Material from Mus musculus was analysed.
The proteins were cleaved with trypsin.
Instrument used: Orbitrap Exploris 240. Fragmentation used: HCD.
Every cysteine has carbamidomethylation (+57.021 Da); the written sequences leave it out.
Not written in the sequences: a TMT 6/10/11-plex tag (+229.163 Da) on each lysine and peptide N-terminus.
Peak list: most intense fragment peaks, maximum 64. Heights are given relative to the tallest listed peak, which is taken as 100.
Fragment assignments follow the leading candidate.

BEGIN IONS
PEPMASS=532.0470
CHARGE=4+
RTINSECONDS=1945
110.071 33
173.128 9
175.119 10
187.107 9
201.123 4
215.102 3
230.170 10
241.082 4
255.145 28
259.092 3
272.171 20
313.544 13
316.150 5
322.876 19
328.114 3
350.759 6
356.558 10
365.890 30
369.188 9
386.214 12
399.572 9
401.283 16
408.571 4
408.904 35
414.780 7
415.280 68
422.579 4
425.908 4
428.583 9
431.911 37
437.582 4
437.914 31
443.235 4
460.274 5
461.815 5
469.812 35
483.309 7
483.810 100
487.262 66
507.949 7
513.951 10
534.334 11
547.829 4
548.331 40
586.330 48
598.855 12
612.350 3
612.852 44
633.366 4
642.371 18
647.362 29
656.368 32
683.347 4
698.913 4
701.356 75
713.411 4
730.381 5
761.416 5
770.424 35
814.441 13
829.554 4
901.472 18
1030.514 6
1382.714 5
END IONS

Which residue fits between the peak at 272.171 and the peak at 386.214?
The interval measures 114.043 and matches asparagine (N), residue mass 114.043.

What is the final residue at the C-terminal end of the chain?
R, that is, arginine.

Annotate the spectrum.
y1 at 175.12 | y2 at 272.17 | y3 at 386.21 | y4 at 487.26 | y5 at 586.33 | y6 at 701.36 | y7 at 814.44 | y8 at 901.47 | y9 at 1030.51 | b2^2+ at 350.76 | b3 at 829.55 | b3^2+ at 415.28 | b4^2+ at 483.81 | b4^3+ at 322.88 | b5^2+ at 548.33 | b5^3+ at 365.89 | b6^2+ at 612.85 | b6^3+ at 408.90 | b7^2+ at 656.37 | b7^3+ at 437.91 | b9^2+ at 770.42 | b9^3+ at 513.95 | y2-17 at 255.15 | y3-17 at 369.19 | y6-18 at 683.35 | b7-18^2+ at 647.36 | b9-18^2+ at 761.42 | int(SL-28) at 173.13 | int(DV-28) at 187.11 | int(SL) at 201.12 | int(DV) at 215.10 | int(EE-18) at 241.08 | int(EE) at 259.09 | int(SLD) at 316.15 | immonium H at 110.07 | whole tag at 230.17

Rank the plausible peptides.
IKEHEESLDVTNPR 99%

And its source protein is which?
Cytochrome P450 2C40 (Cyp2c40, P56657), residues 248 to 261 (other genes whose proteins hold it: 3).

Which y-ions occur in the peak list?
y1, y2, y3, y4, y5, y6, y7, y8 and y9.

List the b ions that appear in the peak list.
b2, b3, b4, b5, b6, b7 and b9.